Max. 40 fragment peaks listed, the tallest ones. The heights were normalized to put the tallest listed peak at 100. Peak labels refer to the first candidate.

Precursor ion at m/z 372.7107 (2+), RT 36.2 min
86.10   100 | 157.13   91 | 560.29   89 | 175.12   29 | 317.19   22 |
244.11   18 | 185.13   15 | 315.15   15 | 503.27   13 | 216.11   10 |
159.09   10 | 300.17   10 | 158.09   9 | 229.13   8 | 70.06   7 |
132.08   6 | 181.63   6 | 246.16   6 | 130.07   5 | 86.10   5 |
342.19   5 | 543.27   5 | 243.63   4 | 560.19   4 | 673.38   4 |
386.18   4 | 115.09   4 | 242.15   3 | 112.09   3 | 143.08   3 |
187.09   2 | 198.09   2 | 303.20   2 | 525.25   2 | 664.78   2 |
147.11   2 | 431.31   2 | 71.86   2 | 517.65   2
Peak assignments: y1 (175.12), y2 (246.16), y3 (317.19), y4 (503.27), y5 (560.29), y6 (673.38), b2 (185.13), b3 (242.15), y1-NH3 (158.09), y2-NH3 (229.13), y3-NH3 (300.17), y4-NH3²⁺ (243.63), y5-NH3 (543.27), a2 (157.13), internal AA-CO (115.09), internal AA (143.08), internal GW-CO (216.11), internal GW (244.11), internal GWA (315.15), internal GWAA (386.18), Imm-L/I (86.10), Imm-R-NH3 (112.09), Imm-W (159.09)
What it could be:
1. ALGWAAR, 0.99
Monoisotopic mass: 743.4079 Da
Mass error: -1.4 ppm
Intensity explained: 89%
Bonds covered: 6 of 6
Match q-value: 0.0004
Order not fixed by the main ion series: none

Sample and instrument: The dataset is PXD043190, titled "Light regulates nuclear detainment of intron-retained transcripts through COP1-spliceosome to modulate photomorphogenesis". organism=Arabidopsis thaliana. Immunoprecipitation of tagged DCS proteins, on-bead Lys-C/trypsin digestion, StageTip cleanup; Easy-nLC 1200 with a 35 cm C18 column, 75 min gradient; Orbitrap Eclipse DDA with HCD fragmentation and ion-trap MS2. Conditions of this sample: genotype: DCS1 overexpression (YFP tag); treatment: immunoprecipitation bait DCS1 (YFP tag). Protease for the digest: trypsin. Which fragmentation method? HCD.